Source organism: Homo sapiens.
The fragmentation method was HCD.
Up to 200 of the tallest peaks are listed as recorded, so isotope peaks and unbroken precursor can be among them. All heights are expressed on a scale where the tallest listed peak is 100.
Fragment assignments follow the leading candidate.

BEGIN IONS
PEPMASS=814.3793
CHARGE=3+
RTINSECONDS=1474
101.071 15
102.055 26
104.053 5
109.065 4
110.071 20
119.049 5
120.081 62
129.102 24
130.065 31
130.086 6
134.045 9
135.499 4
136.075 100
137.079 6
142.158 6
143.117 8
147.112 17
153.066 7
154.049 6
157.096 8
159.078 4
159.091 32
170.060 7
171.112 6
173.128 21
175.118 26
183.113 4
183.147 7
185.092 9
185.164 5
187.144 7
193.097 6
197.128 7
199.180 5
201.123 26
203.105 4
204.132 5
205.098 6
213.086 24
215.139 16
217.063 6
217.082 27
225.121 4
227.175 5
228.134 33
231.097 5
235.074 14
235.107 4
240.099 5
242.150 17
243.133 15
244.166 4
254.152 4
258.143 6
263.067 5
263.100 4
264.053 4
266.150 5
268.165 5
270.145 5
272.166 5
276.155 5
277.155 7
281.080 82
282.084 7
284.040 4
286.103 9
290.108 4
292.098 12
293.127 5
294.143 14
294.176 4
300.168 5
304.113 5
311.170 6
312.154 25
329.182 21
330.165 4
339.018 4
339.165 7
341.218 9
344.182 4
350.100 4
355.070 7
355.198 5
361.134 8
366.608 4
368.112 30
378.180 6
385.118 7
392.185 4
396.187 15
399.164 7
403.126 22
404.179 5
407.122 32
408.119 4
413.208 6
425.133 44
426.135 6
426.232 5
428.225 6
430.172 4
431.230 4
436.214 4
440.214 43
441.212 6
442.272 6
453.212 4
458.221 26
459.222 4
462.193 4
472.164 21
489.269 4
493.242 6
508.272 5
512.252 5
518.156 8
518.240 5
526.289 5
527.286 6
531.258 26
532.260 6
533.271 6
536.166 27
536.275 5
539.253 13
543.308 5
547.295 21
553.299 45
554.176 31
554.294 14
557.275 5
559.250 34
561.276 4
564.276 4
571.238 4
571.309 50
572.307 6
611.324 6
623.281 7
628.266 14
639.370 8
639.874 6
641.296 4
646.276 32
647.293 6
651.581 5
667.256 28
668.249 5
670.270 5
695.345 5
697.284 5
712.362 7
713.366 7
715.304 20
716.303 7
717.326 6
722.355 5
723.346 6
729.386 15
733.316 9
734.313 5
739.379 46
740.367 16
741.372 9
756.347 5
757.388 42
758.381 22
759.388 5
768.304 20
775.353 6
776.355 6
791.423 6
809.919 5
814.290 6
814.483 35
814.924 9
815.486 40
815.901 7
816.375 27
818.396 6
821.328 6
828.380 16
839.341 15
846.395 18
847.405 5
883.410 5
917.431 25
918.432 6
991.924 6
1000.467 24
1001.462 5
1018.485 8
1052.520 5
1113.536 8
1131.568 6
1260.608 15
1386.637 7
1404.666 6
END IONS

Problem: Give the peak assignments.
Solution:
134.045: y1
281.080: y2
368.112: y3
425.133: y4
554.176: y5
667.256: y6
768.304: y7
839.341: y8
231.097: b2
330.165: b3
458.221: b4
571.309: b5
757.388: b6
217.082: y2-CH4SO
263.067: y2-H2O
304.113: y3-CH4SO
350.100: y3-H2O
361.134: y4-CH4SO
407.122: y4-H2O
536.166: y5-H2O
821.328: y8-H2O
213.086: b2-H2O
312.154: b3-H2O
440.214: b4-H2O
553.299: b5-H2O
739.379: b6-H2O
740.367: b6-NH3
102.055: a1
203.105: a2
157.096: internal PS-CO
173.128: internal TV-CO
183.113: internal TV-H2O
185.092: internal PS
187.144: internal TL-CO
197.128: internal TL-H2O
201.123: internal TV
215.139: internal TL
217.063: internal SM(ox)-H2O
228.134: internal VQ
235.074: internal SM(ox)
242.150: internal QL
243.133: internal LE
292.098: internal GSM(ox)
300.168: internal LW
311.170: internal TVQ-H2O
329.182: internal TVQ
339.165: internal PGPS
341.218: internal VQL
344.182: internal TLE
396.187: internal PGPSG
559.250: internal PGPSGY
101.071: imm(Q)
104.053: imm(M)
136.075: imm(Y)
159.091: imm(W)
137.079: imm(Y) 13C
282.084: y2 13C
426.135: y4 13C
459.222: b4 13C
572.307: b5 13C
741.372: b6-NH3 13C

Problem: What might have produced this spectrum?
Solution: ETVQLWPGPSGYSSLATLEGSM(ox)D
Match probability: 99%
Other possibilities: none

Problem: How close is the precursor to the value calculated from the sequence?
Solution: With a calculated m/z of 814.3774, the error comes to +2.3 ppm.